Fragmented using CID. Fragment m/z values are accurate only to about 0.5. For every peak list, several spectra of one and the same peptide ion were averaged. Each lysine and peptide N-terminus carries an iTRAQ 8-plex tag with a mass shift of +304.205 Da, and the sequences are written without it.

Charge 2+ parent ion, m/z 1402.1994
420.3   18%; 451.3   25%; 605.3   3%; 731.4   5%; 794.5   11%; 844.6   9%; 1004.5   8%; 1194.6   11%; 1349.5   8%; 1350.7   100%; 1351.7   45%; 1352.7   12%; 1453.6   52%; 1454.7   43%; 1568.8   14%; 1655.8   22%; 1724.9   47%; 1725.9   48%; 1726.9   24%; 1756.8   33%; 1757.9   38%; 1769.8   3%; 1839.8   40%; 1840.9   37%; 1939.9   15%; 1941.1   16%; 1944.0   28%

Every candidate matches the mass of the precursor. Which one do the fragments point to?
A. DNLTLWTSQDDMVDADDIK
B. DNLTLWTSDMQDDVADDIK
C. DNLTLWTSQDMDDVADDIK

The answer is B.

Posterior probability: 0.99
Matched peaks: 420.3 = b(1), 451.3 = y(1), 731.4 = b(4)-NH3, 794.5 = y(4), 844.6 = b(5)-NH3, 1194.6 = y(8), 1350.7 = b(9), 1351.7 = b(9)+i, 1453.6 = y(10), 1454.7 = y(10)+i, 1568.8 = y(11), 1655.8 = y(12), 1724.9 = b(12), 1725.9 = b(12)+i, 1756.8 = y(13), 1757.9 = y(13)+i, 1839.8 = b(13), 1840.9 = b(13)+i